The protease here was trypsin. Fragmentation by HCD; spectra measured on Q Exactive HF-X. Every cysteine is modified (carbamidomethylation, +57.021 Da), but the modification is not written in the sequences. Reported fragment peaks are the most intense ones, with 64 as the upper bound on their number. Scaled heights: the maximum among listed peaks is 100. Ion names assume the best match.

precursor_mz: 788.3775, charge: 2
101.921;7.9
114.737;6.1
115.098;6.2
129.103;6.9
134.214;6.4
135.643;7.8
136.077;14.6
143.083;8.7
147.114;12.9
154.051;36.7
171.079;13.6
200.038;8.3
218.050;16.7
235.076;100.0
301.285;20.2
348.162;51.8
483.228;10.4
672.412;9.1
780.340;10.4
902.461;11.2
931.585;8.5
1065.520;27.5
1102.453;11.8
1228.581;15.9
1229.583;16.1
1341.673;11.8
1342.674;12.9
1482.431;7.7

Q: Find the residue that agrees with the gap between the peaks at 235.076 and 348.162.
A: Here the gap is 113.086, a match for leucine or isoleucine (L/I) with its residue mass of 113.084.

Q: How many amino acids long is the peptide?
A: Peptide length = 13 residues.

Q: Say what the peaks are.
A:
- 147.114: y1
- 672.412: y6
- 902.461: y8
- 1065.520: y9
- 1228.581: y10
- 1341.673: y11
- 235.076: b2
- 348.162: b3
- 129.103: y1-H2O
- 171.079: b2-CH4SO
- 136.077: immonium Y
- 1229.583: y10 isotope
- 1342.674: y11 isotope

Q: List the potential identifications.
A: SM[+15.9949]LYYDDGQNIIK (confident)

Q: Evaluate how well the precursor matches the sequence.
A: Calculated m/z 788.3716 implies an error of +7.5 ppm.

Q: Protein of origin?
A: Inhibin beta A chain (INHBA, P08476), residues 400 to 412.

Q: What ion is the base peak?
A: At m/z 235.076: b2, corresponding to the first 2 residues (SM), charge 1+.

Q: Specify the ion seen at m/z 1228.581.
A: That peak, m/z 1228.581, is y10: the last 10 residues (YYDDGQNIIK), charge 1+.